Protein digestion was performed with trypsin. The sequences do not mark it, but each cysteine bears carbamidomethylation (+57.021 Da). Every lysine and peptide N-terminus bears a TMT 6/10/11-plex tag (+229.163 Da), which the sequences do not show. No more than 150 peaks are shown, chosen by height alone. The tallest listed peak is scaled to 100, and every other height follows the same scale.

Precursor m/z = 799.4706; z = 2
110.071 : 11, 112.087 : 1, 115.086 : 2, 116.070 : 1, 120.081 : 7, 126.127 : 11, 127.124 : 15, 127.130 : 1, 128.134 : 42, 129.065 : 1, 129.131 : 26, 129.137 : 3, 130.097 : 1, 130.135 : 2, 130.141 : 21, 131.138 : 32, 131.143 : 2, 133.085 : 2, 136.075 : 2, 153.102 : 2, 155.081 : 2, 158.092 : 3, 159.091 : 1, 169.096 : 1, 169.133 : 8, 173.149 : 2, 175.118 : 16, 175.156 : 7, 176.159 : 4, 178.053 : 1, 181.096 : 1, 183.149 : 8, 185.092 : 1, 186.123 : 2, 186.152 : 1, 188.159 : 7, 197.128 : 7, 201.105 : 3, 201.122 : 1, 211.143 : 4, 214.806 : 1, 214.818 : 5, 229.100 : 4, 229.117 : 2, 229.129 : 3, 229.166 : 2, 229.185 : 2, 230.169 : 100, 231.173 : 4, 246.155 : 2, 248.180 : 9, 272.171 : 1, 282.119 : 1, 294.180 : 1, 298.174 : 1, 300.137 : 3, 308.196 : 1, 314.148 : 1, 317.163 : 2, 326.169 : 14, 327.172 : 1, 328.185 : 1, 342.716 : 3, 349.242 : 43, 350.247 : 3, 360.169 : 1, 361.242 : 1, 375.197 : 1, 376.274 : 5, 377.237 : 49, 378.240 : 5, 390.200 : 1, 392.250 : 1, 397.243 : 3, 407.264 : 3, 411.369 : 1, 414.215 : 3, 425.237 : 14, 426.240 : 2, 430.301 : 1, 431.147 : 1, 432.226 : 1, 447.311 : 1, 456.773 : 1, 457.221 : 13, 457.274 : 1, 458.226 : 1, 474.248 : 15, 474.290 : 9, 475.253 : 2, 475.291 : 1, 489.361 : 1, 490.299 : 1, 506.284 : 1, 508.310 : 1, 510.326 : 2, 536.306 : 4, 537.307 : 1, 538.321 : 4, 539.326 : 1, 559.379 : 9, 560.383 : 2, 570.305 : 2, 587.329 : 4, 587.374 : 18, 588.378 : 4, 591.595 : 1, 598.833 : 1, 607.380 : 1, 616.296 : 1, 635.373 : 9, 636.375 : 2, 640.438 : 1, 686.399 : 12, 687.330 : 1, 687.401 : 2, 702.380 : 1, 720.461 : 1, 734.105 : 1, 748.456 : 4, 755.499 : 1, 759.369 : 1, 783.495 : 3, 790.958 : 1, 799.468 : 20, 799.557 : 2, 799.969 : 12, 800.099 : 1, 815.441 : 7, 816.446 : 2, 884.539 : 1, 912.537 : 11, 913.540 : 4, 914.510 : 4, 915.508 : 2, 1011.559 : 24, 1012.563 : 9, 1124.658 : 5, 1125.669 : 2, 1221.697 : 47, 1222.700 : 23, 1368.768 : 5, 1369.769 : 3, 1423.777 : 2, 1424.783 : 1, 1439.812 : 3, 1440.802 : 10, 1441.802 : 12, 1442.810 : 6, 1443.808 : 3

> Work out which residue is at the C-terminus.
It is arginine (R).

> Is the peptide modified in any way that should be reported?
The answer is no.

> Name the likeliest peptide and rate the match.
FPLPVEVIPMAR
ID confidence: 99%

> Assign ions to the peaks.
175.12 → y1 +R
246.16 → y2 +A
474.25 → y4 +PM
587.33 → y5 +I
686.40 → y6 +V
815.44 → y7 +E
914.51 → y8 +V
1011.56 → y9 +P
506.28 → y9++
1221.70 → y11 +PL
377.24 → b1 +F
474.29 → b2 +P
587.37 → b3 +L
783.50 → b5 +PV
912.54 → b6 +E
158.09 → y1-NH3
229.13 → y2-NH3
360.17 → y3-NH3
457.22 → y4-NH3
570.31 → y5-NH3
349.24 → a1
559.38 → a3
755.50 → a5
884.54 → a6
790.96 → prec-NH3++
799.47 → prec++
169.13 → int(PV-CO)
183.15 → int(PL-CO)
197.13 → int(PV)
201.11 → int(PM-CO)
201.12 → int(VE-CO)
211.14 → int(PL)
229.10 → int(PM)
229.12 → int(VE)
300.14 → int(PMA)
308.20 → int(PLP)
326.17 → int(PVE)
328.19 → int(VEV)
407.26 → int(PLPV)
425.24 → int(PVEV)
536.31 → int(PLPVE)
538.32 → int(PVEVI)
635.37 → int(PLPVEV)
112.09 → immonium R-NH3
120.08 → immonium F
230.17 → tag ion
126.13 → tag reporter
127.12 → tag reporter
127.13 → tag reporter
128.13 → tag reporter
129.13 → tag reporter
129.14 → tag reporter
130.14 → tag reporter
130.14 → tag reporter
131.14 → tag reporter
131.14 → tag reporter
231.17 → tag ion isotope
327.17 → int(PVE) isotope
350.25 → a1 isotope
378.24 → b1 isotope
426.24 → int(PVEV) isotope
458.23 → y4-NH3 isotope
475.25 → y4 isotope
475.29 → b2 isotope
537.31 → int(PLPVE) isotope
539.33 → int(PVEVI) isotope
560.38 → a3 isotope
588.38 → b3 isotope
636.38 → int(PLPVEV) isotope
687.40 → y6 isotope
799.97 → prec++ isotope
816.45 → y7 isotope
913.54 → b6 isotope
915.51 → y8 isotope
1012.56 → y9 isotope
1222.70 → y11 isotope